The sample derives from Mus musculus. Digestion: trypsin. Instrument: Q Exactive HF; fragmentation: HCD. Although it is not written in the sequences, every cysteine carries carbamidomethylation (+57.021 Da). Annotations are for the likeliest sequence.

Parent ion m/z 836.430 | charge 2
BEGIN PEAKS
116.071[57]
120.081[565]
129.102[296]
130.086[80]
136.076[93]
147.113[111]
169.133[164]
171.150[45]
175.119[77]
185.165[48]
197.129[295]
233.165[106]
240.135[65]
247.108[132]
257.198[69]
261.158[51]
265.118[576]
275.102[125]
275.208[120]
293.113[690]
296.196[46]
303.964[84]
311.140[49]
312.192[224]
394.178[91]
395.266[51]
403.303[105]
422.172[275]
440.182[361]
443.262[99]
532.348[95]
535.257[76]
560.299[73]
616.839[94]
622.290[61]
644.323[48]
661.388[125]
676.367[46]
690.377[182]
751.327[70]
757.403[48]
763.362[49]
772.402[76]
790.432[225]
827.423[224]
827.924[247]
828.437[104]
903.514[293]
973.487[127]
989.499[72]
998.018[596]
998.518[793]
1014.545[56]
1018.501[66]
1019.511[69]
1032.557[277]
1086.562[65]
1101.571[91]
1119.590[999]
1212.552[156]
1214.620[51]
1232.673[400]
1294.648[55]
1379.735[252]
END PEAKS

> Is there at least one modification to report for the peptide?
The answer is no.

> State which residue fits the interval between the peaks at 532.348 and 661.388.
Gap of 129.040 observed, consistent with residue mass 129.043 for glutamate (E).

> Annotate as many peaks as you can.
  147.11 y1
  275.21 y2
  403.30 y3
  532.35 y4
  661.39 y5
  790.43 y6
  903.51 y7
  1032.56 y8
  1119.59 y9
  560.30 y9²⁺
  1232.67 y10
  616.84 y10²⁺
  1379.74 y11
  690.38 y11²⁺
  293.11 b2
  440.18 b3
  129.10 y1-H2O
  130.09 y1-NH3
  257.20 y2-H2O
  1014.55 y8-H2O
  1101.57 y9-H2O
  275.10 b2-H2O
  422.17 b3-H2O
  535.26 b4-H2O
  622.29 b5-H2O
  751.33 b6-H2O
  265.12 a2
  827.42 p-H2O²⁺
  233.17 internal FL-CO
  261.16 internal FL
  311.14 internal YF
  120.08 immonium F
  136.08 immonium Y
  827.92 p-H2O²⁺ isotope

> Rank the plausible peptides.
EYFLSEIEEEKKK
Probability: 0.99
Other possibilities: none